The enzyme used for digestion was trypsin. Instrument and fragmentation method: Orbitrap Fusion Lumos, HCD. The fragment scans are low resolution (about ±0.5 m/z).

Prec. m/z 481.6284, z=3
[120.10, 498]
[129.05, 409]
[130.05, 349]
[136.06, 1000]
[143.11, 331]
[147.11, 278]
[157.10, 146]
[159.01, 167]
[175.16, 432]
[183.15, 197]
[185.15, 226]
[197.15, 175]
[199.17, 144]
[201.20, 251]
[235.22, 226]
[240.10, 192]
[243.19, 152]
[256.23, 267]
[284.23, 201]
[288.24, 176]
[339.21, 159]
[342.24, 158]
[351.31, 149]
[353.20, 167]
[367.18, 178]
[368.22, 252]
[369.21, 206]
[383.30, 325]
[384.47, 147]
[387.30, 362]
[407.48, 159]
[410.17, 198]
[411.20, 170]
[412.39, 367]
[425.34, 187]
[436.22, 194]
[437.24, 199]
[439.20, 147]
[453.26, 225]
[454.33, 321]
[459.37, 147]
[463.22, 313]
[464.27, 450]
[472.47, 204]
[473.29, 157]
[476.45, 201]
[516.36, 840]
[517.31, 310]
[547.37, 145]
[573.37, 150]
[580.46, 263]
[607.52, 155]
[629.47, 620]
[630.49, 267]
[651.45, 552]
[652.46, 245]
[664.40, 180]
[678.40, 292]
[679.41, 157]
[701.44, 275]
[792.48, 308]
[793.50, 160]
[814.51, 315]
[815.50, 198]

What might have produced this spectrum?
KGIIPAAYLEVLR
Confidence in the match: 99%

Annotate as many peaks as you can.
* 136.06 = Imm-Y
* 157.10 = y1-H2O+
* 175.16 = y1+
* 288.24 = y2+
* 387.30 = y3+
* 412.39 = b4+
* 464.27 = b9++
* 516.36 = y4+
* 517.31 = y4+ isotope
* 580.46 = b6+
* 629.47 = y5+
* 630.49 = y5+ isotope
* 651.45 = b7+
* 652.46 = b7+ isotope
* 792.48 = y6+
* 793.50 = y6+ isotope
* 814.51 = b8+
* 815.50 = b8+ isotope